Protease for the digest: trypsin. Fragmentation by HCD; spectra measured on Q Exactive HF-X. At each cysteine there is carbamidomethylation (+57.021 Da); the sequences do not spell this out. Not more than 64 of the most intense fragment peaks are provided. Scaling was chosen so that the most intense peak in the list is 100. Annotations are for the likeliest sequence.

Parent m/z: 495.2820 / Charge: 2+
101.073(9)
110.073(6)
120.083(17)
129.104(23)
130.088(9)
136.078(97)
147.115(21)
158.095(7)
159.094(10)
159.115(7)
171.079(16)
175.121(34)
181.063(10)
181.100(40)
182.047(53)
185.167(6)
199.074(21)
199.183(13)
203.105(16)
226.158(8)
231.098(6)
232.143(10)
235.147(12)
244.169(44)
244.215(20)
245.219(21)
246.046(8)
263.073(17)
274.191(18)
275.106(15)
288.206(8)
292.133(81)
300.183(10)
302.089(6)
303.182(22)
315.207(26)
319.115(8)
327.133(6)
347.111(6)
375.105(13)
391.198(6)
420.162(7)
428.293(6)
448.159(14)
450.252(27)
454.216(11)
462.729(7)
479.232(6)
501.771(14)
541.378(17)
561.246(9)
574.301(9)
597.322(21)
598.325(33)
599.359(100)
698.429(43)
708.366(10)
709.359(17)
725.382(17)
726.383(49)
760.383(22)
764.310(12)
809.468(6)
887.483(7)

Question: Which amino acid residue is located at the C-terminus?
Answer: The residue is arginine (R).

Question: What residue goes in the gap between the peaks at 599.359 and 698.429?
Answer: Measured gap 99.070 versus residue mass 99.068: a match to valine (V).

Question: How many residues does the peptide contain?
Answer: It contains 8 residues.

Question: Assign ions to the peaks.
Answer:
m/z 175.121: y1
m/z 274.191: y2
m/z 599.359: y5
m/z 300.183: y5^2
m/z 698.429: y6
m/z 292.133: b2
m/z 158.095: y1-17
m/z 809.468: y7-17
m/z 275.106: b2-17
m/z 101.073: imm(Q)
m/z 136.078: imm(Y)

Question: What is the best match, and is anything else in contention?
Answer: YQVPVEVR
Estimated probability: 95%

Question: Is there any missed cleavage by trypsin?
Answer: The peptide contains none.

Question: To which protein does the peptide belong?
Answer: Small ribosomal subunit protein uS7 (rpsG, A0A2R7ZTN1, Carnobacterium divergens), residues 85 to 92; it is shared, with other genes numbering 1.

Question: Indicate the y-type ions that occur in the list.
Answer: y1, y2, y5 and y6.